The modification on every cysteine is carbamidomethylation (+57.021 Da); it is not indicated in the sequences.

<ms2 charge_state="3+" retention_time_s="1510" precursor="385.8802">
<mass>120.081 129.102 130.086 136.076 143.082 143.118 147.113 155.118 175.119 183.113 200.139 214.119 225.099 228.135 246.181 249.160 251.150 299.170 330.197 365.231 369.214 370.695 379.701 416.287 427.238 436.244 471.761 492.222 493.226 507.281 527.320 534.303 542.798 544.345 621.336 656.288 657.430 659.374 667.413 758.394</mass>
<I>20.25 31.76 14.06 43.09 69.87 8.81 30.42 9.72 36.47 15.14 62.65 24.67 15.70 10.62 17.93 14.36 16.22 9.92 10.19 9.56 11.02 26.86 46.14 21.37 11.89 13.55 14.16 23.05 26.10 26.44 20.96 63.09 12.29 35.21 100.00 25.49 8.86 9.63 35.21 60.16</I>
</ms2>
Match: AAAALHSPVYR 0.99
Modifications: none | Chemical formula: C52H82N16O14 | Calculated mass: 1154.6196 Da | Intensity explained: 55% | Cleavages seen: 8 of 10 | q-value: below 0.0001 | Organism: Dicentrarchus labrax | Stretches of unproven order: P8-Y10
Ions assigned:
ion	m/z
Y immonium	136.076
b2	143.082
y1	175.119
b3	214.119
int. HS	225.099
int. LH	251.150
y6-H2O²⁺	370.695
y6²⁺	379.701
y7-H2O²⁺	427.238
y7²⁺	436.244
y8²⁺	471.761
y9²⁺	507.281
y4	534.303
y10²⁺	542.798
y5	621.336
y6	758.394

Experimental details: The sample was prepared from Dicentrarchus labrax. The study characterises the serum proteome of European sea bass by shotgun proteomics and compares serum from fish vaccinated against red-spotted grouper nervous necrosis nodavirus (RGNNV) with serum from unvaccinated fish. Sample conditions: material: blood serum. Proteolytic enzyme: trypsin. The mass spectrometer was Orbitrap Exploris 480.